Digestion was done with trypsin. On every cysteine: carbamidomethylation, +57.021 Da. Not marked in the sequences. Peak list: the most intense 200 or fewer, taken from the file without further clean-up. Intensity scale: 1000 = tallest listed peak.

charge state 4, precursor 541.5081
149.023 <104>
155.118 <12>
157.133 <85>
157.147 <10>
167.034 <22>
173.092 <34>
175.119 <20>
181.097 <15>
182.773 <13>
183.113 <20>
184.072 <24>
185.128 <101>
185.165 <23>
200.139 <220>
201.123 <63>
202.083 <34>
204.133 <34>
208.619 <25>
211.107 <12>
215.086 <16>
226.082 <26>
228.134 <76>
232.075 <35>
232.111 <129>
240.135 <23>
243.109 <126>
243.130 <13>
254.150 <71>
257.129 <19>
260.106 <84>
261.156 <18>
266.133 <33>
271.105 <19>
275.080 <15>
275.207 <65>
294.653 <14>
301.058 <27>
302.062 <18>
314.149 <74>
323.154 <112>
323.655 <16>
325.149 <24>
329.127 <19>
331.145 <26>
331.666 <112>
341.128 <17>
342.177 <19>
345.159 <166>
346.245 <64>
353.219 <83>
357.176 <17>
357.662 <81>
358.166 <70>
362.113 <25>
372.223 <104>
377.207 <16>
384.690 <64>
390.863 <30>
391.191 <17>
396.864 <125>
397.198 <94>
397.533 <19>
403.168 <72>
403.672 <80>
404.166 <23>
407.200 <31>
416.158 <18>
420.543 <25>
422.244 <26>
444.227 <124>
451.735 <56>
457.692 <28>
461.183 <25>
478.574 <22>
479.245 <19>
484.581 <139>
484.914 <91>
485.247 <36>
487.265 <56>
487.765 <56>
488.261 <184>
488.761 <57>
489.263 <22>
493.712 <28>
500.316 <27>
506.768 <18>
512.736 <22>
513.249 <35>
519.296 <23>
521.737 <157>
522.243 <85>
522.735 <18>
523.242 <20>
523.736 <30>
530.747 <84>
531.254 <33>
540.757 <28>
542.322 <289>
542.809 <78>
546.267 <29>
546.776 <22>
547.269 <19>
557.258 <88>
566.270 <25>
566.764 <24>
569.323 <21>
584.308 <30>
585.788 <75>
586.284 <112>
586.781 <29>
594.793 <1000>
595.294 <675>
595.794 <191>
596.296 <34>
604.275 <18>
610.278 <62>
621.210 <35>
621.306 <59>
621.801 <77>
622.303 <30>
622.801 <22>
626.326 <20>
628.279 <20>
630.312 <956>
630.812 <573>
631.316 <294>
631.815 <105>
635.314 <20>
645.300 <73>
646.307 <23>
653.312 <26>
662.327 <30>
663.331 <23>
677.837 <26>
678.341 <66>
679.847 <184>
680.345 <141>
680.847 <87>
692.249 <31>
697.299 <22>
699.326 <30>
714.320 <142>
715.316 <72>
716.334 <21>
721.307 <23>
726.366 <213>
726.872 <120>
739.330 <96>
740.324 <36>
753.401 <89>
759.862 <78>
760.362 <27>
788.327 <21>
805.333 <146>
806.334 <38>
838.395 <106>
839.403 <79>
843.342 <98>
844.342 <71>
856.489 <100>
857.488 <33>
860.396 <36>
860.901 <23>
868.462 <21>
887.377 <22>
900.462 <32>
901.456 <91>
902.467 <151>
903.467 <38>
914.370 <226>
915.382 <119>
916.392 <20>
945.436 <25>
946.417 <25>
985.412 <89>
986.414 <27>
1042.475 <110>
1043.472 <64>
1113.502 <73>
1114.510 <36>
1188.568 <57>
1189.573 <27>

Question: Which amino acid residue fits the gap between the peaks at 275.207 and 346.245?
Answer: For a gap of 71.038, the match is alanine (A), with residue mass 71.037.

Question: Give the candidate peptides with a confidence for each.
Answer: IACVSNCVAPCNRGEEAKK
Certainty: secure, 99%
Next best: none in contention

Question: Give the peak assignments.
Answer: a2 at 157.133, int SN-H2O at 184.072, b2 at 185.128, int AK at 200.139, int SN at 202.083, int AC at 232.075, int CV-CO at 232.111, int CV at 260.106, int NC at 275.080, y2 at 275.207, int APC at 329.127, int ACV at 331.145, b3 at 345.159, y3 at 346.245, int SNC at 362.113, y10^3 at 396.864, y10^3 isotope at 397.198, y10^3 2nd isotope at 397.533, y11^3 at 420.543, b4 at 444.227, int CVSN at 461.183, b5-H2O at 513.249, y9^2 at 546.267, y10-H2O^2 at 585.788, y10-NH3^2 at 586.284, y10-NH3^2 isotope at 586.781, y10^2 at 594.793, y10^2 isotope at 595.294, y10^2 2nd isotope at 595.794, y10^2 3rd isotope at 596.296, y11-H2O^2 at 621.306, y11-NH3^2 at 621.801, y11-NH3^2 isotope at 622.303, y11-NH3^2 2nd isotope at 622.801, b6-NH3 at 628.279, y11^2 at 630.312, y11^2 isotope at 630.812, y11^2 2nd isotope at 631.316, y11^2 3rd isotope at 631.815, b6 at 645.300, b6 isotope at 646.307, y12^2 at 679.847, y12^2 isotope at 680.345, y12^2 2nd isotope at 680.847, y13^2 at 759.862, y13^2 isotope at 760.362, b7 at 805.333, b7 isotope at 806.334, y15^2 at 860.396, y15^2 isotope at 860.901, b8-NH3 at 887.377, y10 at 1188.568, y10 isotope at 1189.573

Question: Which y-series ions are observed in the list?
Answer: y2, y3, y9, y10, y11, y12, y13 and y15.

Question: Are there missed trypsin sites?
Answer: Missed sites: 2, after R13 and K18.

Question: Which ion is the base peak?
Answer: m/z 594.793 corresponds to y10^2, i.e. the last 10 residues (PCNRGEEAKK), charge 2+.

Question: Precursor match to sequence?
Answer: The calculated m/z equals 541.5080; accordingly, the error equals +0.1 ppm.